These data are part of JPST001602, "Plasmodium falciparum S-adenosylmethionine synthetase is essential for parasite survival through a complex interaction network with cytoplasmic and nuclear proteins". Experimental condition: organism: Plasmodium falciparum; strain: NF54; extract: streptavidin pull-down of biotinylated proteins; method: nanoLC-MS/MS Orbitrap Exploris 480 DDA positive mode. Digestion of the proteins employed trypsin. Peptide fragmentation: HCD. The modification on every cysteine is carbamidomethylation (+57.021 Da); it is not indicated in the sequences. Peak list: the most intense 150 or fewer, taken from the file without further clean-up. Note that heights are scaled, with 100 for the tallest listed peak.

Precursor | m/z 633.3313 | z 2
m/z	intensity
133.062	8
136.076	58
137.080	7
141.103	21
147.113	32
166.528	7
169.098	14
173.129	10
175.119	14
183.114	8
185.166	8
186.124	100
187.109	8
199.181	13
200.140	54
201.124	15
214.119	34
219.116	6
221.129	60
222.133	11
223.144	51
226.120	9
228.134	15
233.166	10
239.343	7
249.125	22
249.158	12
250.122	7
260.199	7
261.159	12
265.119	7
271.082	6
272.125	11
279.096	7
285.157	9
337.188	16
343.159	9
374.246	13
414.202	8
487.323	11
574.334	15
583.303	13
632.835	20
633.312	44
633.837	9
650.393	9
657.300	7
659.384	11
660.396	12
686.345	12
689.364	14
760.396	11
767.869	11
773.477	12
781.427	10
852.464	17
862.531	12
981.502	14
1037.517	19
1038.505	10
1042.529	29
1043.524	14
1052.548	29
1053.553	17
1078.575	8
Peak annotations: y1+ +K 147.113, y2+ +I 260.199, y3+ +N 374.246, y4+ +L 487.323, y5+ +Y 650.393, y6+ +M 781.427, y7+ +A 852.464, y8+ +E 981.502, y9+ +A 1052.548, b2+ +NV 214.119, b3+ +A 285.157, b4+ +E 414.202, a2+ 186.124, internal-AEA 272.125, imm Y 136.076, imm Y isotope 137.080, y9+ isotope 1053.553
Best hit: NVAEAMYLNIK
Probability: 99%
Also possible: none
Mods: none | Chemical formula: C56H92N14O17S | Precursor mass error: -0.4 ppm | Neutral mass: 1264.648 Da